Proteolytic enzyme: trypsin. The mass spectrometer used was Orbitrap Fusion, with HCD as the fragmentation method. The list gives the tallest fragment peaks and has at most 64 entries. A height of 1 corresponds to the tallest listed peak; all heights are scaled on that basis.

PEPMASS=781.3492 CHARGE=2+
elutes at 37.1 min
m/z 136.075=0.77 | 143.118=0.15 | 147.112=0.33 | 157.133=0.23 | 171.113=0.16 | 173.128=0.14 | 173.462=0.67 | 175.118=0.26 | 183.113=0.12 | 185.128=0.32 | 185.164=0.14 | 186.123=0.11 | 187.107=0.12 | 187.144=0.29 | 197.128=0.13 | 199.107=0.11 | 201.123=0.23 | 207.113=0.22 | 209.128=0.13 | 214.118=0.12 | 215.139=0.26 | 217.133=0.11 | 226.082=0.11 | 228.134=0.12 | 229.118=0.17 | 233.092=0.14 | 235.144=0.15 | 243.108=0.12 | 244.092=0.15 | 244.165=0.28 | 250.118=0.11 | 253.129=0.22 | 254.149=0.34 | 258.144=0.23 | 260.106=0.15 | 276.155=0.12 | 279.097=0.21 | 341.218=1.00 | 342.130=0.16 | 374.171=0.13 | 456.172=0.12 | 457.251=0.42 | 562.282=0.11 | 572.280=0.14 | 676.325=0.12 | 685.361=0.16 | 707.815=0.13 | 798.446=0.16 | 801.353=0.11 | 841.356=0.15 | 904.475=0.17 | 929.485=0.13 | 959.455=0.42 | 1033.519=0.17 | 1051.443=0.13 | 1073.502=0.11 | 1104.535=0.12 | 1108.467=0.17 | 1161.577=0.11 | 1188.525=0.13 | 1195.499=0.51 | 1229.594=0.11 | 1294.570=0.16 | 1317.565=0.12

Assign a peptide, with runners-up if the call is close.
1) FPEDNPWNNATEK (firm, 99%)

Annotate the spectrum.
147.112 y1, 276.155 y2, 562.282 y5, 676.325 y6, 959.455 y8, 1073.502 y9, 1188.525 y10, 1317.565 y11, 707.815 y12^2+, 374.171 b3, 258.144 y2-18, 217.133 a2

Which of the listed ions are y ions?
y1, y2, y5, y6, y8, y9, y10, y11 and y12.

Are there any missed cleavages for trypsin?
None present.

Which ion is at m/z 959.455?
m/z 959.455 = y8; the last 8 residues (PWNNATEK), charge 1+.

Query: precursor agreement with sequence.
Calc. m/z 781.3495, error -0.4 ppm.